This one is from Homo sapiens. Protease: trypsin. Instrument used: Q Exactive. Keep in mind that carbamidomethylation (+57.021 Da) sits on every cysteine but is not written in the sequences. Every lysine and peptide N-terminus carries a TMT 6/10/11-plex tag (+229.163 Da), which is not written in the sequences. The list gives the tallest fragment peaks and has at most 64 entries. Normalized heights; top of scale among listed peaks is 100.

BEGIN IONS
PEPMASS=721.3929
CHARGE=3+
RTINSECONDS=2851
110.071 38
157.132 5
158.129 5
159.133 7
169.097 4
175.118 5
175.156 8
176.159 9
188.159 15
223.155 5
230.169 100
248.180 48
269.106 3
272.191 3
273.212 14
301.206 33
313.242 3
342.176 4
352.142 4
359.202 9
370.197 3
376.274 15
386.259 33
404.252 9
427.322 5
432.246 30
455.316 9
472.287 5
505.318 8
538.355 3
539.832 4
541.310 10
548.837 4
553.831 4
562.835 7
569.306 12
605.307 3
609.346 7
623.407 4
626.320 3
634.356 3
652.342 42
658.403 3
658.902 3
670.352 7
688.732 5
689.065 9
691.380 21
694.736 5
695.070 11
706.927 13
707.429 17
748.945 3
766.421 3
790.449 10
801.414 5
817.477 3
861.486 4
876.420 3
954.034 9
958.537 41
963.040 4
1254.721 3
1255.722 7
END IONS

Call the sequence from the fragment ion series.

A precursor at m/z 721.3929 with charge 3+ means a neutral mass of 2161.157 Da.

Starting from water plus a proton (19.018), the y series reads from the C-terminus:
y1 376.274: +357.256 = K(+229.16)
y2 505.318: +129.044 = E
y3 634.356: +129.038 = E
y4 691.380: +57.024 = G
y5 790.449: +99.069 = V
y6 861.486: +71.037 = A
y7 958.537: +97.051 = P
From the final y ion to the full peptide (MH+): 1203.63 = unidentified residues

b ions in order from the N-terminus, measured from a proton (1.007):
b1 301.206: +300.199 = A with the terminal +229.16
b2 432.246: +131.040 = M
b3 569.306: +137.060 = H

From b 569.306, y 958.537 and the neutral mass: 635.33 = unidentified residues

Together the steps give AMH(635.33 Da)PAVGEEK, with each open stretch written as its mass.

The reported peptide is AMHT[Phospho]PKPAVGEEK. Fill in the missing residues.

Gap 635.33 -> T[Phospho]PK[TMT6plex] (635.325)
Calculated mass 2161.158 Da; observed 2161.157 Da.

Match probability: 0.99
Annotated peaks: 110.071 (imm(H)); 169.097 (internal PA); 230.169 (tag ion); 269.106 (internal MH); 273.212 (a1); 301.206 (b1); 376.274 (y1); 404.252 (a2); 427.322 (internal PK-CO); 432.246 (b2); 455.316 (internal PK); 505.318 (y2); 541.310 (a3); 553.831 (b6-H3PO4^2+); 569.306 (b3); 623.407 (internal PKPA); 634.356 (y3); 652.342 (b4-H3PO4); 658.403 (y8^2+); 658.902 (y8^2+ M+1); 688.732 (parent-H3PO4^3+); 689.065 (parent-H3PO4^3+ M+1); 691.380 (y4); 706.927 (y9^2+); 707.429 (y9^2+ M+1); 790.449 (y5); 861.486 (y6); 958.537 (y7)